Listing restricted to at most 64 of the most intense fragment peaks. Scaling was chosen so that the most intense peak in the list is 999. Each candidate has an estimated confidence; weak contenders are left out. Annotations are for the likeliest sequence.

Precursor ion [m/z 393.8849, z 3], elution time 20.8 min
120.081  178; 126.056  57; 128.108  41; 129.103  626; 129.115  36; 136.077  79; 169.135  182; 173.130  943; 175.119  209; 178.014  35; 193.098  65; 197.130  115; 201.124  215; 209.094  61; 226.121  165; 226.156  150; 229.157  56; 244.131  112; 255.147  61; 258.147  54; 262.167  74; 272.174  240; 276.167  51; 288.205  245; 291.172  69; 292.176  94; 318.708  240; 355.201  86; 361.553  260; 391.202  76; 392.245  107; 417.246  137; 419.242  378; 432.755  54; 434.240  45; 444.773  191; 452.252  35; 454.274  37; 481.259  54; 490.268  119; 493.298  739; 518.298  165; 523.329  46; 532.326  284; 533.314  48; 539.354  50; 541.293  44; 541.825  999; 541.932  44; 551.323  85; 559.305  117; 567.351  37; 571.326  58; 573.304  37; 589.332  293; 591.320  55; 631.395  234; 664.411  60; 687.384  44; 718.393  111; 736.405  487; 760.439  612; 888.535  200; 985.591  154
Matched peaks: 175.119 (y1 +R) | 288.205 (y2 +I) | 417.246 (y3 +E) | 518.298 (y4 +T) | 589.332 (y5 +A) | 736.405 (y6 +F) | 432.755 (y7^2+ +K) | 490.268 (y8^2+ +D) | 201.124 (b2 +SL) | 591.320 (b5 +DKF) | 571.326 (y5-18) | 718.393 (y6-18) | 481.259 (y8-18^2+) | 573.304 (b5-18) | 173.130 (a2) | 391.202 (int(DKF)) | 120.081 (imm F) | 129.115 (imm R)
Top candidate: SLDKFATEIR (confidence 99%)
PTMs: none
Monoisotopic mass: 1178.6295 Da
Error: +2.8 ppm
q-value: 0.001
Observed mass: 1178.633 Da
Peptide ends: one end was not made by the enzyme
Residues the ladder does not order: S1-L2

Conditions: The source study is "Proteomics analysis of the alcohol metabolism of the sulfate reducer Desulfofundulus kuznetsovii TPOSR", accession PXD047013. Organism: Desulfofundulus sp. TPOSR. Sample conditions: strain: TPOSR (DSM 110707); genome: GCF_011393055.1; material: cells; treatment: methanol (20 mM) as electron donor; time: mid-exponential phase. Proteolysis was carried out with trypsin. The mass spectrometer used was Orbitrap Exploris 480, with HCD as the fragmentation method.